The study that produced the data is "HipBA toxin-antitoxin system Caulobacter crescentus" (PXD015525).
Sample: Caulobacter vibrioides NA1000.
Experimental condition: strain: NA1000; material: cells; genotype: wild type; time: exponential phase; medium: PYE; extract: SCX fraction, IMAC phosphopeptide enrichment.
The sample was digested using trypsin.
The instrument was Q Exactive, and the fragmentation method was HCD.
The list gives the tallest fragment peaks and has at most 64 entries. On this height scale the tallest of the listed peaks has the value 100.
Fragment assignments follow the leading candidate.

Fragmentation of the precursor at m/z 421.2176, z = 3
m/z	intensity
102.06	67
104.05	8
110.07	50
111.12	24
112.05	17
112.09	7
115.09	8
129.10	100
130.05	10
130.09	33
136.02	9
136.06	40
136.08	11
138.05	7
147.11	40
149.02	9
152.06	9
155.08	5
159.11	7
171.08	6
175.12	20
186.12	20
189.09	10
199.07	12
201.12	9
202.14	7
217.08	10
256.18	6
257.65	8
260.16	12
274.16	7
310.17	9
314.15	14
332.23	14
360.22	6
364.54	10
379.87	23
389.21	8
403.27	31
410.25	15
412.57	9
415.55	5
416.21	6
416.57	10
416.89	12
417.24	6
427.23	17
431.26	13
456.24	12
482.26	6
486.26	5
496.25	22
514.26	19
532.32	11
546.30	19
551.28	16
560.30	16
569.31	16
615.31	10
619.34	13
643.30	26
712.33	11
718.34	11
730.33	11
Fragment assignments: -
Sequence: no confident match
Precursor neutral mass: 1260.631 Da